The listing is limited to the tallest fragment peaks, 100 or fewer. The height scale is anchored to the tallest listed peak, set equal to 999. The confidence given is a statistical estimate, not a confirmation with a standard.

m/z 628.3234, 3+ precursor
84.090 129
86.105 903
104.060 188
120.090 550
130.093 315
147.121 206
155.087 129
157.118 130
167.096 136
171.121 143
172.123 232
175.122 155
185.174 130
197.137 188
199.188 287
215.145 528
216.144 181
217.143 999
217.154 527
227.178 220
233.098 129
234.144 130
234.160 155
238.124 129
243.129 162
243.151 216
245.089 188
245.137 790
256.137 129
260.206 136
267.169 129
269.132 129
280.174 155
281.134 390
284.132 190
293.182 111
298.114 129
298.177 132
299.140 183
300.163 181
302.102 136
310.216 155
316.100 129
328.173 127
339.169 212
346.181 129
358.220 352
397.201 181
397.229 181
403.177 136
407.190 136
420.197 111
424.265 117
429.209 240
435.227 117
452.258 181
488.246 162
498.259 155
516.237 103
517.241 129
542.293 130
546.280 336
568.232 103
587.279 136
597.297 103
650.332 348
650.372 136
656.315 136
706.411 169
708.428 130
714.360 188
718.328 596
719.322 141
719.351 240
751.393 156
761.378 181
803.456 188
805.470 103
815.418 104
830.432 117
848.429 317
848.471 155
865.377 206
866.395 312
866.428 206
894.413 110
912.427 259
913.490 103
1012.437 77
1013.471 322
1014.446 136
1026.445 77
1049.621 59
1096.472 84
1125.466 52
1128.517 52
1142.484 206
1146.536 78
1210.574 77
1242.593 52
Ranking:
  MLILTTPSNPTGM[Oxidation]LYSK, tentative, 50%
  MLILTTPSNPTGM[Oxidation]IYSK, tentative, 50%
Precursor neutral mass: 1881.948 Da
Assignments for the first candidate:
217.143  a2
234.144  y2
245.137  b2
358.220  b3
397.201  y3
597.297  y11-NH3^2
656.315  y12^2
714.360  y6
751.393  y7-CH4SO
815.418  y7
894.413  y8-H2O
912.427  y8
1096.472  y10-NH3
1210.574  y11

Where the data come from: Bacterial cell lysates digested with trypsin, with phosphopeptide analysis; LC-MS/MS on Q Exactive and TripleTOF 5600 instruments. Recorded for this sample: organism: Helicobacter pylori. Protease used: trypsin.